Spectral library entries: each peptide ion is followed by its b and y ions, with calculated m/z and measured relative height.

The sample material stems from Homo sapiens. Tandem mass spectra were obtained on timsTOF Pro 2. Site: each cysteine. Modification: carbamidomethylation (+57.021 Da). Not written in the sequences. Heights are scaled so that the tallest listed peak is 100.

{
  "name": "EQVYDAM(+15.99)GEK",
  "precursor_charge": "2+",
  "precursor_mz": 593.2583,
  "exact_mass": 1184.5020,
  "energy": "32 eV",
  "peak_list": {"258.108": [32, "b2"],"333.177": [13, "y3"],"357.177": [24, "b3"],"480.212": [13, "y4"],"520.240": [36, "b4"],"551.249": [33, "y5"],"635.267": [12, "b5"],"666.276": [94, "y6"],"829.340": [100, "y7"],"910.361": [13, "b8"],"928.408": [61, "y8"],"1056.467": [4, "y9"]}
}

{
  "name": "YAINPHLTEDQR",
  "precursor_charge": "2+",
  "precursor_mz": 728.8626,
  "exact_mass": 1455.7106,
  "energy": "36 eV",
  "peak_list": {"235.108": [42, "b2"],"303.178": [70, "y2"],"348.192": [61, "b3"],"418.204": [42, "y3"],"462.235": [47, "b4"],"547.247": [50, "y4"],"559.287": [57, "b5"],"648.295": [100, "y5"],"696.346": [26, "b6"],"761.379": [95, "y6"],"809.430": [47, "b7"],"898.438": [22, "y7"],"995.490": [74, "y8"],"1109.533": [23, "y9"],"1154.548": [20, "b10"],"1222.617": [12, "y10"]}
}

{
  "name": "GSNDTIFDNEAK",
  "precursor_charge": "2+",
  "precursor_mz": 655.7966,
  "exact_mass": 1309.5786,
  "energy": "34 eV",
  "peak_list": {"259.104": [28, "b3"],"347.193": [39, "y3"],"374.131": [16, "b4"],"461.235": [29, "y4"],"475.178": [56, "b5"],"576.262": [100, "y5"],"588.262": [34, "b6"],"723.331": [81, "y6"],"836.415": [30, "y7"],"937.463": [17, "y8"],"1052.490": [23, "y9"],"1166.532": [17, "y10"]}
}

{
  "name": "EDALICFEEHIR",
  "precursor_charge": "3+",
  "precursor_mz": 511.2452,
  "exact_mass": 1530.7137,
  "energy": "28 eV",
  "peak_list": {"245.077": [22, "b2"],"288.203": [54, "y2"],"316.114": [36, "b3"],"342.177": [35, "y5++"],"415.711": [35, "y6++"],"425.262": [10, "y3"],"429.198": [24, "b4"],"495.727": [85, "y7++"],"542.282": [38, "b5"],"552.269": [51, "y8++"],"554.305": [74, "y4"],"608.811": [7, "y9++"],"644.329": [46, "y10++"],"683.347": [100, "y5"],"701.843": [36, "y11++"],"830.416": [80, "y6"],"849.381": [16, "b7"],"990.446": [17, "y7"],"1103.530": [15, "y8"]}
}

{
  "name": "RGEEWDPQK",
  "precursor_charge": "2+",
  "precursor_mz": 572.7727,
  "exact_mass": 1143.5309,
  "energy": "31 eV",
  "peak_list": {"275.171": [14, "y2"],"343.172": [17, "b3"],"372.224": [49, "y3"],"472.215": [3, "b4"],"487.251": [19, "y4"],"658.294": [17, "b5"],"773.321": [100, "b6"],"870.374": [7, "b7"],"998.433": [6, "b8"]}
}

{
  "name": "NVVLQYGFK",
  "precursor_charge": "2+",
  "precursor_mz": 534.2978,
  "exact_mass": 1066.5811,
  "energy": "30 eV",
  "peak_list": {"214.119": [18, "b2"],"294.181": [24, "y2"],"313.187": [17, "b3"],"351.203": [20, "y3"],"426.271": [19, "b4"],"514.266": [40, "y4"],"642.325": [50, "y5"],"755.409": [100, "y6"],"854.477": [56, "y7"],"953.545": [12, "y8"]}
}

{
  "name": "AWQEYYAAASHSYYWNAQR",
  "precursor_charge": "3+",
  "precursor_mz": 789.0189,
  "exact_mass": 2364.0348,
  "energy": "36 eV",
  "peak_list": {"258.124": [68, "b2"],"303.178": [40, "y2"],"374.215": [26, "y3"],"386.182": [42, "b3"],"488.258": [73, "y4"],"515.225": [17, "b4"],"612.781": [51, "y9++"],"656.297": [31, "y10++"],"674.337": [48, "y5"],"678.288": [20, "b5"],"691.815": [8, "y11++"],"727.334": [41, "y12++"],"762.853": [76, "y13++"],"837.400": [58, "y6"],"841.352": [23, "b6"],"844.384": [34, "y14++"],"912.389": [20, "b7"],"925.916": [100, "y15++"],"983.426": [35, "b8"],"990.437": [38, "y16++"],"1000.464": [43, "y7"],"1054.463": [30, "b9"],"1054.466": [51, "y17++"],"1087.496": [18, "y8"],"1224.554": [16, "y9"],"1453.661": [8, "y12"]}
}

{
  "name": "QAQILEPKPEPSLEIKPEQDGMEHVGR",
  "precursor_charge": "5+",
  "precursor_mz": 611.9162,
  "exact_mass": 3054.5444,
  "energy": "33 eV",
  "peak_list": {"232.140": [28, "y2"],"299.159": [36, "y5++"],"328.162": [15, "b3"],"331.209": [29, "y3"],"393.190": [36, "y7++"],"441.246": [23, "b4"],"468.268": [26, "y4"],"514.733": [39, "y9++"],"554.330": [26, "b5"],"579.254": [14, "y10++"],"597.310": [34, "y5"],"627.780": [100, "y11++"],"683.372": [17, "b6"],"691.828": [14, "y12++"],"728.351": [28, "y6"],"748.370": [27, "y13++"],"785.372": [15, "y7"],"812.891": [26, "y14++"],"900.399": [28, "y8"],"912.949": [15, "y16++"],"961.475": [17, "y17++"],"1028.458": [34, "y9"],"1074.523": [34, "y19++"],"1254.553": [15, "y11"],"1382.648": [14, "y12"]}
}

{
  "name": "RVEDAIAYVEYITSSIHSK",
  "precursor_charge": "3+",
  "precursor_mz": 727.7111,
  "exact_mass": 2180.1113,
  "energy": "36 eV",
  "peak_list": {"234.145": [52, "y2"],"371.204": [49, "y3"],"378.206": [100, "b7++"],"459.738": [86, "b8++"],"500.246": [50, "b4"],"509.272": [77, "b9++"],"571.283": [32, "b5"],"571.320": [61, "y5"],"573.793": [83, "b10++"],"632.333": [48, "y11++"],"655.325": [45, "b11++"],"658.352": [62, "y6"],"684.367": [62, "b6"],"755.405": [49, "b7"],"759.400": [52, "y7"],"762.391": [40, "b13++"],"872.484": [42, "y8"],"918.468": [48, "b8"],"1017.536": [69, "b9"],"1035.547": [12, "y9"],"1146.579": [43, "b10"],"1422.726": [25, "b12"]}
}

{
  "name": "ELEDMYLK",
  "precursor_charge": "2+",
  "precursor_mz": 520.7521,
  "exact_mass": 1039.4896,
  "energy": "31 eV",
  "peak_list": {"243.134": [11, "b2"],"260.197": [13, "y2"],"423.260": [22, "y3"],"487.203": [12, "b4"],"554.301": [11, "y4"],"618.244": [11, "b5"],"669.328": [100, "y5"],"798.370": [55, "y6"],"911.454": [14, "y7"]}
}

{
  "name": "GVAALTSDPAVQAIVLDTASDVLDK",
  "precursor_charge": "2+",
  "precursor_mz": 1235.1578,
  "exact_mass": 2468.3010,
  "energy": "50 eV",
  "peak_list": {"262.140": [32, "y2"],"299.171": [100, "b4"],"375.224": [40, "y3"],"412.255": [13, "b5"],"474.292": [57, "y4"],"513.303": [92, "b6"],"589.319": [62, "y5"],"600.335": [49, "b7"],"676.351": [33, "y6"],"715.362": [52, "b8"],"747.388": [12, "y7"],"848.436": [13, "y8"],"883.452": [13, "b10"],"963.463": [38, "y9"],"982.520": [35, "b11"],"1076.547": [25, "y10"],"1110.579": [12, "b12"],"1175.615": [31, "y11"],"1294.700": [46, "b14"]}
}

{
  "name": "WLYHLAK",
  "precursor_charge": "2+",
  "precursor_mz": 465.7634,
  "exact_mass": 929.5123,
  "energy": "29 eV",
  "peak_list": {"218.150": [15, "y2"],"300.171": [19, "b2"],"331.234": [43, "y3"],"463.234": [11, "b3"],"468.293": [62, "y4"],"600.293": [20, "b4"],"631.356": [100, "y5"],"713.377": [39, "b5"],"744.440": [83, "y6"],"784.414": [7, "b6"]}
}